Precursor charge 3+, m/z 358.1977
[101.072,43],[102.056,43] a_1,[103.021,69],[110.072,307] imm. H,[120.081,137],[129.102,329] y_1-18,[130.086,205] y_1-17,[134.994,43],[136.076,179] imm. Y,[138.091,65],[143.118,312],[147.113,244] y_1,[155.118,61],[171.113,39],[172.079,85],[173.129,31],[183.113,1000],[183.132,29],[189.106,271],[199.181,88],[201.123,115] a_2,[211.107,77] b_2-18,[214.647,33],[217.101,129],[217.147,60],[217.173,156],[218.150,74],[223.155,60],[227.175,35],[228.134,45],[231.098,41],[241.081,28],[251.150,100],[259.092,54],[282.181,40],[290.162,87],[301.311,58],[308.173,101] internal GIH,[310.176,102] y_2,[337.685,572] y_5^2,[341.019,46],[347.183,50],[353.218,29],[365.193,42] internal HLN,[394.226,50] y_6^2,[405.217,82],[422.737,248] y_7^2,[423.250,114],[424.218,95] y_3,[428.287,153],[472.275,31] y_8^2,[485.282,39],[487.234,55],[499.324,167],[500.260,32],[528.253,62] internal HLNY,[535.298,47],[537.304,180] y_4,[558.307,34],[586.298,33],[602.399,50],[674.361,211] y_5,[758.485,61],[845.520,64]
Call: EVGIHLNYK (confident)
Mods: none; Chemical formula: C49H77N13O14; Calculated monoisotopic mass: 1071.5713 Da; Error: -0.0 ppm; Explained intensity: 42%; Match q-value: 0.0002; Source protein: Complement component receptor 1-like protein (Cr1l, Q64735); Observed mass: 1071.571 Da

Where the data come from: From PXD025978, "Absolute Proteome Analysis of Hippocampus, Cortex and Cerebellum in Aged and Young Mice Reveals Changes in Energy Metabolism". The biological material was derived from Mus musculus. The sample: strain: C57BL/10J; extract: SDS lysate, MED FASP LysC and trypsin digest. Proteolytic enzyme: trypsin. Peptides were fragmented with HCD and the spectra were recorded on Q Exactive HF.